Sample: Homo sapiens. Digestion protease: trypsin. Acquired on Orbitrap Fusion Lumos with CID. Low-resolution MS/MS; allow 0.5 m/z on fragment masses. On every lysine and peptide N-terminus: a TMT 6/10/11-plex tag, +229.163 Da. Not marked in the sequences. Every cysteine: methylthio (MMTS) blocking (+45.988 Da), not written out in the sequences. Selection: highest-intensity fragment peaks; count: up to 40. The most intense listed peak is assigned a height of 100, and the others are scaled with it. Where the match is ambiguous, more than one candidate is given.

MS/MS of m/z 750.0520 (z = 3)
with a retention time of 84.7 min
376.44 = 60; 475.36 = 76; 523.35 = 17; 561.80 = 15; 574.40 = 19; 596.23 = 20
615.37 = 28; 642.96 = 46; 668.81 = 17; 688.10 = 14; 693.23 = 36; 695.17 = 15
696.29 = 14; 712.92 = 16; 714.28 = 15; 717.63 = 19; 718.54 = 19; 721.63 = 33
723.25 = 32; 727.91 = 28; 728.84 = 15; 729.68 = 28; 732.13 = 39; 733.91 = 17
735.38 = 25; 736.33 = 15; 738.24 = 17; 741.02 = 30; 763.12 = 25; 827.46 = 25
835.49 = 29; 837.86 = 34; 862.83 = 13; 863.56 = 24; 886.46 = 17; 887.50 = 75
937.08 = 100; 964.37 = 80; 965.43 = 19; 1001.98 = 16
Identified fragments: {"376.44": "y1", "475.36": "y2", "574.40": "y3", "615.37": "b11-H2O^2+", "642.96": "y9^2+", "723.25": "y4", "835.49": "b7", "837.86": "b14^2+", "886.46": "y5", "887.50": "b15^2+", "937.08": "b16^2+", "964.37": "b8", "965.43": "b8 M+1"}
Likeliest peptide: TGGTAAFEPSVDYCVVK, 0.99
PTMs: only the fixed ones | Theoretical neutral mass: 2247.1321 Da | Matched intensity: 52% | Cleavages seen: 7 of 16 | Residues the ladder does not order: T1-F7, P9-D12